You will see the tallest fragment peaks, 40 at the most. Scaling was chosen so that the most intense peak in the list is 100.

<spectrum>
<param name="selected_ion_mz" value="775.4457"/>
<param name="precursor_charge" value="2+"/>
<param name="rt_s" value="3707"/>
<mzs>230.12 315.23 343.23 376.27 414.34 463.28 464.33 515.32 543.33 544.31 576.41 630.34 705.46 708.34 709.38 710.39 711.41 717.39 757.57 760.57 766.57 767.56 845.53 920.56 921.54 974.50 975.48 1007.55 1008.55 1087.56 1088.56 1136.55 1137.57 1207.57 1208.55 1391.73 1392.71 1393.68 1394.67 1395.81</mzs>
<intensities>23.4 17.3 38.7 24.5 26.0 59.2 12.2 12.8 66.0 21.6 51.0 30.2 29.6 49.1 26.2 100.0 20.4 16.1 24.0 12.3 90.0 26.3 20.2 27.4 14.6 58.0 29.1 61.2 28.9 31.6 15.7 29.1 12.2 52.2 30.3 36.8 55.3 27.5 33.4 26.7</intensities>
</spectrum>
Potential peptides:
#1 [TMT6plex]-LAESSQEISK[TMT6plex] (prob. 99%)
Modifications: a TMT 6/10/11-plex tag on the N-terminus and a TMT 6/10/11-plex tag on K10
Calculated monoisotopic mass: 1548.8765 Da
Explained intensity: 66%
Bond coverage: 9 of 9
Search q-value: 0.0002
Protein's organism: Synechococcus elongatus
Neutral mass: 1548.877 Da
Order not fixed by the main ion series: none
What each peak is:
| m/z | ion |
|---|---|
| 315.23 | a1 |
| 343.23 | b1 |
| 376.27 | y1 |
| 414.34 | b2 |
| 463.28 | y2 |
| 464.33 | y2 isotope |
| 515.32 | a3 |
| 543.33 | b3 |
| 544.31 | b3 isotope |
| 576.41 | y3 |
| 630.34 | b4 |
| 705.46 | y4 |
| 717.39 | b5 |
| 766.57 | prec-H2O++ |
| 845.53 | b6 |
| 920.56 | y6 |
| 921.54 | y6 isotope |
| 974.50 | b7 |
| 975.48 | b7 isotope |
| 1007.55 | y7 |
| 1008.55 | y7 isotope |
| 1087.56 | b8 |
| 1088.56 | b8 isotope |
| 1136.55 | y8 |
| 1137.57 | y8 isotope |
| 1207.57 | y9 |
| 1208.55 | y9 isotope |

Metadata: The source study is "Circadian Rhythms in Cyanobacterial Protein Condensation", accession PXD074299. The material is from Synechococcus elongatus PCC 7942 = FACHB-805. Pellet and supernatant proteins chloroform-methanol extracted, trypsin digested, TMT labelled and fractionated; nano C18 Reprosil column, 180 min ACN gradient, Orbitrap Fusion Lumos DDA top20 HCD. Experimental condition: strain: PCC 7942; time: dawn; extract: soluble supernatant fraction. The sample was digested using trypsin. Tandem mass spectra were obtained on Orbitrap Fusion Lumos by means of CID fragmentation. Fragment tolerance: 0.5 m/z.